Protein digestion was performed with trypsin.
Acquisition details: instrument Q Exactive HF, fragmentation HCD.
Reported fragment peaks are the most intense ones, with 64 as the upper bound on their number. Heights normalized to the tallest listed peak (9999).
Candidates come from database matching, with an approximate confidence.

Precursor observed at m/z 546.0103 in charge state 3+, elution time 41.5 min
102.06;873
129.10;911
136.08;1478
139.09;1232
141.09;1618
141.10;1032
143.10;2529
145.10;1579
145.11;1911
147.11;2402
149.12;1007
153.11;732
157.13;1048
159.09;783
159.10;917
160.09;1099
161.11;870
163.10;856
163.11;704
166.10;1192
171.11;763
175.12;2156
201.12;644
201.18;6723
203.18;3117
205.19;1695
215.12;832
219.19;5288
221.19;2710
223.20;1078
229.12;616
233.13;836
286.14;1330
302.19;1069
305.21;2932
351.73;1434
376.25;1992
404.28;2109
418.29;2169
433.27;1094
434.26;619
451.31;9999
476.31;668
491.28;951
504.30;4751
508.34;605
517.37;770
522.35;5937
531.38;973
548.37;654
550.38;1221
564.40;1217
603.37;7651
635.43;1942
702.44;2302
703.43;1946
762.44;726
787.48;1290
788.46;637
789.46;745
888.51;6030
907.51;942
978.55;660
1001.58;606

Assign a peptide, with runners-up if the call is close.
[+304.2054]-AGAVVADLLAK[+304.2054]
P(correct): 0.99
Not ruled out: none in contention

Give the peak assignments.
286.14  internal VAD
305.21  intact tag
376.25  b1
433.27  b2
451.31  y1
476.31  a3
504.30  b3
522.35  y2
603.37  b4
635.43  y3
702.44  b5
888.51  b7
1001.58  b8

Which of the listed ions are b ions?
b1, b2, b3, b4, b5, b7 and b8.